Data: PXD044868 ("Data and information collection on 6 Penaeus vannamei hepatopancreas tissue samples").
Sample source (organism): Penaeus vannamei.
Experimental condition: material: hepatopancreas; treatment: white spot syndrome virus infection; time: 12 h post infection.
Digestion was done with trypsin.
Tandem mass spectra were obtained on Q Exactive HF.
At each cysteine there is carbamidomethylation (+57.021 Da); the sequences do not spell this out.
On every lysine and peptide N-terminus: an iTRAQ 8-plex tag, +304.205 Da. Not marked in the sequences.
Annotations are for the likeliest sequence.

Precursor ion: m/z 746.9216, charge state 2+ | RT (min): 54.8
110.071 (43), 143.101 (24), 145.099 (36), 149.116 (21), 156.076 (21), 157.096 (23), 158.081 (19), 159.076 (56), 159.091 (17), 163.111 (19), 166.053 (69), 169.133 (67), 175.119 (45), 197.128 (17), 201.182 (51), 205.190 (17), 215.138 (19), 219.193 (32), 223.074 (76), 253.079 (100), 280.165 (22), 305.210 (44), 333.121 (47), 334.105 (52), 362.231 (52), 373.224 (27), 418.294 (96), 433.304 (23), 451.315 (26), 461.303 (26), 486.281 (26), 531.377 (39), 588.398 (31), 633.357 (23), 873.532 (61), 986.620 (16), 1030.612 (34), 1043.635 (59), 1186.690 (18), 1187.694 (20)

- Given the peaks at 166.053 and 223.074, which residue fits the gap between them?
  Subtraction gives 57.021, which matches the residue mass of glycine (G) (57.021).

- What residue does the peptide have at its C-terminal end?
  Methionine (M).

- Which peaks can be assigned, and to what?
  166.053 [y1]; 223.074 [y2]; 418.294 [b1]; 531.377 [b2]; 588.398 [b3]; 873.532 [b6]; 986.620 [b7]; 1043.635 [b8]; 159.076 [y2-CH4SO]; 333.121 [y3-H2O]; 334.105 [y3-NH3]; 305.210 [cleaved tag]

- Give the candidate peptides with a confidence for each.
  1. ILGLGDLGVQGM[Oxidation] (prob. 99%)

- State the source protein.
  Malic enzyme (C7M84_009761, A0A423T5V2), residues 211 to 222.